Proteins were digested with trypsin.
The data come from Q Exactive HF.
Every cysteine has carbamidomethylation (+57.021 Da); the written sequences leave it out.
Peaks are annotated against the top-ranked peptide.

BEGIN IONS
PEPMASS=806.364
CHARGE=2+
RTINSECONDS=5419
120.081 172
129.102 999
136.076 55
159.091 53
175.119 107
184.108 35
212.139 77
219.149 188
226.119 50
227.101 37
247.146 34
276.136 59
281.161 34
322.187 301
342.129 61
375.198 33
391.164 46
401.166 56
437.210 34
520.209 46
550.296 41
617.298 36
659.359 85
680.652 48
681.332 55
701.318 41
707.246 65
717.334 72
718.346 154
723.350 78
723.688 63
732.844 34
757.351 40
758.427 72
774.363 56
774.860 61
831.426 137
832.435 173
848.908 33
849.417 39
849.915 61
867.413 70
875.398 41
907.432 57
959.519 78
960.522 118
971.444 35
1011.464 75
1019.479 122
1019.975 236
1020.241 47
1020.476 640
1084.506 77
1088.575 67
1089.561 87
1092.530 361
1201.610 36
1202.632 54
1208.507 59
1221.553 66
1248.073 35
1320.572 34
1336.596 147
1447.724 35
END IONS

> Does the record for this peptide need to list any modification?
Yes. The peptide carries the following: oxidation on M1.

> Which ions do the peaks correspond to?
120.08: Imm-F, 159.09: Imm-W, 175.12: y1, 212.14: b2-CH4SO, 276.14: b2, 322.19: y2, 342.13: int DEP, 391.16: b3, 437.21: y3, 520.21: b4, 550.30: y4, 681.33: y5, 732.84: y11++, 774.36: p-CH4SO++, 774.86: p-CH4SO++ 13C, 849.42: y6-H2O, 867.41: y6, 1092.53: y8, 1221.55: y9, 1336.60: y10

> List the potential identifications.
M[Oxidation]KDEPQWMLDFR (90%)

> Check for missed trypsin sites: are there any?
1 left uncut: after K2.

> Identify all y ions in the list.
y1, y2, y3, y4, y5, y6, y8, y9, y10 and y11.

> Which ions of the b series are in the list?
b2, b3 and b4.